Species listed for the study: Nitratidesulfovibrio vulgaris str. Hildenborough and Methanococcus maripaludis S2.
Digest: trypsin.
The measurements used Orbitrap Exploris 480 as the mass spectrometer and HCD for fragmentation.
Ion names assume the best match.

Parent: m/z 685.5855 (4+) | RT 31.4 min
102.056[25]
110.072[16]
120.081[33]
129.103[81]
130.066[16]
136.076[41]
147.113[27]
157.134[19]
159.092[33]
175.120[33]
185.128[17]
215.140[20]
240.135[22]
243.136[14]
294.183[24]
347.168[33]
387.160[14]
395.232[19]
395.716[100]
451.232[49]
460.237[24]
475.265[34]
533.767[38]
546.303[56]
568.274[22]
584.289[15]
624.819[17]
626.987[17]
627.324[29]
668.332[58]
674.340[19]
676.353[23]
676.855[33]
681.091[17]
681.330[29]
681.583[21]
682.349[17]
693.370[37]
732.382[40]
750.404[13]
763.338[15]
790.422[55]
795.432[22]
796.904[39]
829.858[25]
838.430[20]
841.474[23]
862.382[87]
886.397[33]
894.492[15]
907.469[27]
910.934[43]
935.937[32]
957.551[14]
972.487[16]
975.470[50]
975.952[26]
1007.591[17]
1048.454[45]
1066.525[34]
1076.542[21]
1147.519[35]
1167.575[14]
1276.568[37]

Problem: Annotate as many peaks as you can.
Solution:
a1 102.056
imm(F) 120.081
y4 3+ 159.092
y1 175.120
int(LT) 215.140
y3 347.168
y7 2+ 395.716
y8-H2O 2+ 451.232
y8 2+ 460.237
y4 475.265
y5 546.303
y10 2+ 568.274
y11 2+ 624.819
y12 2+ 668.332
y6-NH3 676.353
p-NH3 4+ 681.330
p-NH3 4+ isotope 681.583
y6 693.370
y13 2+ 732.382
y7 790.422
y14 2+ 796.904
b8 862.382
b16 2+ 910.934
b9 1048.454
b10 1147.519
b11 1276.568

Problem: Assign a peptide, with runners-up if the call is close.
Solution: EFDRAAGDWVEKSLTDEPFAKGDR (0.99)